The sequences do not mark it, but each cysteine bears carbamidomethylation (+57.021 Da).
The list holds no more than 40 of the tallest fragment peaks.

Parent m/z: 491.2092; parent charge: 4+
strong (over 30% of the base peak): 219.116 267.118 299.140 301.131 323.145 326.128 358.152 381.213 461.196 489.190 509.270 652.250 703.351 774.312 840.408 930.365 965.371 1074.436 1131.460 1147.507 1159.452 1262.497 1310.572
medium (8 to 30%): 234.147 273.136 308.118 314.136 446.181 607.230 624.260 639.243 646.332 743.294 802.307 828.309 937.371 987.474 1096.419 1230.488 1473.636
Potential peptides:
1. YMGHYYCFHGHQFSK	firm
Elemental formula: C91H116N24O22S2
Calculated mass: 1960.8137 Da
Error: -3.1 ppm
Intensity explained: 55%
Neutral mass: 1960.808 Da
What each peak is:
y2 +SK 234.147
y3 +F 381.213
y4 +Q 509.270
y5 +H 646.332
y6 +G 703.351
y7 +H 840.408
y8 +F 987.474
y9 +C 1147.507
y10 +Y 1310.572
y11 +Y 1473.636
b4 489.190
b5 +Y 652.250
a2 267.118
a4 461.196
a5 624.260
GHQ internal 323.145
MGH internal 326.128
GHY internal 358.152

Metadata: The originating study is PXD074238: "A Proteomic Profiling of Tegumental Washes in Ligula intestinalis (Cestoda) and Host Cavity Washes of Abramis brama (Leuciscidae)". Sample details: extract: PBS wash with protease inhibitors. Digestion of the proteins employed trypsin. Tandem mass spectra were obtained on timsTOF Pro.